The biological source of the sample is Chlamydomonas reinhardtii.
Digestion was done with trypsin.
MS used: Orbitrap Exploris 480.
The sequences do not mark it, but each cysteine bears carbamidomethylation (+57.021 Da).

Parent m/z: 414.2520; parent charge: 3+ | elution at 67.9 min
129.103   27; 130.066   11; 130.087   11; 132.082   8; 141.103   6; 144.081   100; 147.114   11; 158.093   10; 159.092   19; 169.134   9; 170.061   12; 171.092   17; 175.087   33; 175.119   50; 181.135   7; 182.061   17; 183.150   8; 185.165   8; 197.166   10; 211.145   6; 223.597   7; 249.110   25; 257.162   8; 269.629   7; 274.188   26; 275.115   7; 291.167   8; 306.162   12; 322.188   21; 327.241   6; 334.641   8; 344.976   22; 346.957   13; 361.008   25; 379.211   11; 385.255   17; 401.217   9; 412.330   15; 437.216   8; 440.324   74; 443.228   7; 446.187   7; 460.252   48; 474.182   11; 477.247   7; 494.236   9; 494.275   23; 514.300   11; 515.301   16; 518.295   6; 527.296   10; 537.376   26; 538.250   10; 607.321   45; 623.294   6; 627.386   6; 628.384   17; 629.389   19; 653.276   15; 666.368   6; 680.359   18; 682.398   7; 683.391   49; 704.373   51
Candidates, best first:
1. KVVIPPFGEVR (0.99)
Chemical formula: C59H97N15O14
Calculated monoisotopic mass: 1239.7339 Da
Bonds covered: 7 of 10
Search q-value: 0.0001
From protein: Protein kinase domain-containing protein (CHLRE_05g238100v5, A0A2K3DSZ6)
Precursor neutral mass: 1239.734 Da
Interpreted peaks:
  175.119 y1
  274.188 y2
  460.252 y4
  607.321 y5
  704.373 y6
  401.217 y7 2+
  327.241 b3
  440.324 b4
  537.376 b5
  158.093 y1-NH3
  257.162 y2-NH3
  443.228 y4-NH3
  211.145 b2-NH3
  412.330 a4